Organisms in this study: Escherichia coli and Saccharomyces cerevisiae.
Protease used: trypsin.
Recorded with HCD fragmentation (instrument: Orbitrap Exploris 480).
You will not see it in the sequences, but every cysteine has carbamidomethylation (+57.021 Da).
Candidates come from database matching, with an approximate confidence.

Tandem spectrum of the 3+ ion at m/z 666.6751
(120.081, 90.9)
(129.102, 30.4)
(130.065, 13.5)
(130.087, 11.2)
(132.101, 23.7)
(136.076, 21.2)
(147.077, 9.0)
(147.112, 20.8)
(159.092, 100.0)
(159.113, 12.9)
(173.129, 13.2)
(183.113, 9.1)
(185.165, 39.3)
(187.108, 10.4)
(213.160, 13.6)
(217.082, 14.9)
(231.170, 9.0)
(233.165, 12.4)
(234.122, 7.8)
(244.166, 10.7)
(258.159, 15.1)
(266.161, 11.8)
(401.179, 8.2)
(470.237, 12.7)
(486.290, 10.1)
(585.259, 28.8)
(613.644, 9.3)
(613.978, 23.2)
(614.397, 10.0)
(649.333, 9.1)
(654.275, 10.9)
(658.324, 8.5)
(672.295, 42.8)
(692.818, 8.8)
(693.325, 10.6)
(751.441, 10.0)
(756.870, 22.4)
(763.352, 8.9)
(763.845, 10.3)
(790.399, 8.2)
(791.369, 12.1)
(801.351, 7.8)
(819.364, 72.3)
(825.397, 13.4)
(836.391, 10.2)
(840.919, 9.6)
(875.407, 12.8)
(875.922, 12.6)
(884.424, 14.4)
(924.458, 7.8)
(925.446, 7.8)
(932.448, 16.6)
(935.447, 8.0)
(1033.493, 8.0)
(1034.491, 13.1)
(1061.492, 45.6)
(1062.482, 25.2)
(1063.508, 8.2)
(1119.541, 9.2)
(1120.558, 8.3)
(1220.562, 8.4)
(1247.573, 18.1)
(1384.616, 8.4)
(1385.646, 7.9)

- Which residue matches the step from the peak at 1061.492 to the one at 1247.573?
  The gap amounts to 186.081; the matching residue is tryptophan (W) at residue mass 186.079.

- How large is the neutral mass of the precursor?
  M = (m/z − 1.00728) × 3 = 1997.003 Da.

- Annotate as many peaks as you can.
  W immonium: 159.092
F immonium: 120.081
b7: 819.364
b9: 1061.492
b6: 672.295
b5: 585.259
y1: 132.101
b12^2: 756.870
b10: 1247.573
b8: 932.448
b2: 258.159
b15^2: 884.424
y2-18: 213.160
internal SV-28: 159.113
b15-18^2: 875.407
b4: 470.237
b15-17^2: 875.922
a7: 791.369
internal HK: 266.161
b6-18: 654.275
b11^2+i: 693.325
internal SV: 187.108
y5: 486.290
y7: 751.441
y6: 614.397
b14^2: 840.919
y2: 231.170
b11^2: 692.818
b11: 1384.616
b7-18^2: 401.179
a9: 1033.493
b7-18: 801.351
b16-17^2: 925.446

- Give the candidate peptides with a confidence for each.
  RTPDDSFLEWHKPASVL
Estimated confidence: 0.99